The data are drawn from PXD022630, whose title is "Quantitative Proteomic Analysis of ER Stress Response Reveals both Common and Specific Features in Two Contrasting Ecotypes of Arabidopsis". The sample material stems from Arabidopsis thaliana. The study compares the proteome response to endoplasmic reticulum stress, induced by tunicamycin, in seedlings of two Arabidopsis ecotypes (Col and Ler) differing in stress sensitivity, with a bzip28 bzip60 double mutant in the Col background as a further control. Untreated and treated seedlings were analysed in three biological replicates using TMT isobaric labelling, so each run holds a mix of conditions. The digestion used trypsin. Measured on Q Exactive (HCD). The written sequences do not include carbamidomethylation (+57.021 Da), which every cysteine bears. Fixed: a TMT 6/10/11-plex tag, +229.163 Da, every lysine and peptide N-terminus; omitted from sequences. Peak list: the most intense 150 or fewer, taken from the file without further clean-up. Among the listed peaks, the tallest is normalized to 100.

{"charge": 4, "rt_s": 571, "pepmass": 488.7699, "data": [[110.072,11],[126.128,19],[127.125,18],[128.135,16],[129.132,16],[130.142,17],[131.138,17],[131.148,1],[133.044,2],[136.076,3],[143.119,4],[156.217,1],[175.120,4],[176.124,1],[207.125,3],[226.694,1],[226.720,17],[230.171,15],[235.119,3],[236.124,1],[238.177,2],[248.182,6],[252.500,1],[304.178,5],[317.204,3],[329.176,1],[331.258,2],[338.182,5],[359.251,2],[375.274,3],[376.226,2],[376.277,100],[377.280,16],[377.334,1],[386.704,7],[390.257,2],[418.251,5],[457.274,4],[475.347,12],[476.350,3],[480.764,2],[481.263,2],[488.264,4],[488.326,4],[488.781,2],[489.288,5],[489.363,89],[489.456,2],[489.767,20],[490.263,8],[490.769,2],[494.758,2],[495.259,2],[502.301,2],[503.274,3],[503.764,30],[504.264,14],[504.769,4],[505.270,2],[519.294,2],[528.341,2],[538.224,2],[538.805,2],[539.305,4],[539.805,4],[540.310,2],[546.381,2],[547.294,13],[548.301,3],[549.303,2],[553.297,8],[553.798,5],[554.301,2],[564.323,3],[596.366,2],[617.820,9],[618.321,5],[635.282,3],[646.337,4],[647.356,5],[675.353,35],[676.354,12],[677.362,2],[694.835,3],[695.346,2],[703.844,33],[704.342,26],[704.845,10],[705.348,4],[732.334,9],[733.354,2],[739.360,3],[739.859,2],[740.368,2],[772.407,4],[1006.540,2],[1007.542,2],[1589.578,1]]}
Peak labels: 376.277 = y_1 | 475.347 = y_2 | 238.177 = y_2++ | 546.381 = y_3 | 317.204 = b_1 | 418.251 = b_2 | 547.294 = b_3 | 675.353 = b_4 | 772.407 = b_5 | 503.764 = b_7++ | 553.297 = b_8++ | 617.820 = b_9++ | 646.337 = b_10++ | 703.844 = b_11++ | 739.360 = b_12++ | 359.251 = y_1-NH3 | 494.758 = b_7-H2O++ | 694.835 = b_11-H2O++ | 390.257 = a_2 | 519.294 = a_3 | 647.356 = a_4 | 207.125 = PH-CO internal | 235.119 = PH internal | 635.282 = PHVEGD internal | 110.072 = imm H | 230.171 = cleaved tag | 126.128 = tag reporter | 127.125 = tag reporter | 128.135 = tag reporter | 129.132 = tag reporter | 130.142 = tag reporter | 131.138 = tag reporter | 131.148 = tag reporter | 377.280 = y_1 M+1 | 476.350 = y_2 M+1 | 495.259 = b_7-H2O++ M+1 | 504.264 = b_7++ M+1 | 504.769 = b_7++ M+2 | 505.270 = b_7++ M+3 | 548.301 = b_3 M+1 | 549.303 = b_3 M+2 | 553.798 = b_8++ M+1 | 554.301 = b_8++ M+2 | 618.321 = b_9++ M+1 | 676.354 = b_4 M+1 | 677.362 = b_4 M+2 | 695.346 = b_11-H2O++ M+1 | 704.342 = b_11++ M+1 | 704.845 = b_11++ M+2 | 705.348 = b_11++ M+3 | 739.859 = b_12++ M+1 | 740.368 = b_12++ M+2
Best candidate: STEQPPHVEGDAVK
Reliability: confident, 99%
Modified residues: only the fixed ones
Formula: C79[13C]8H140N20[15N]2O28
Precursor error: +4.5 ppm
Explained intensity: 67%
Backbone bonds with an ion: 12 of 13
Neutral mass: 1951.050 Da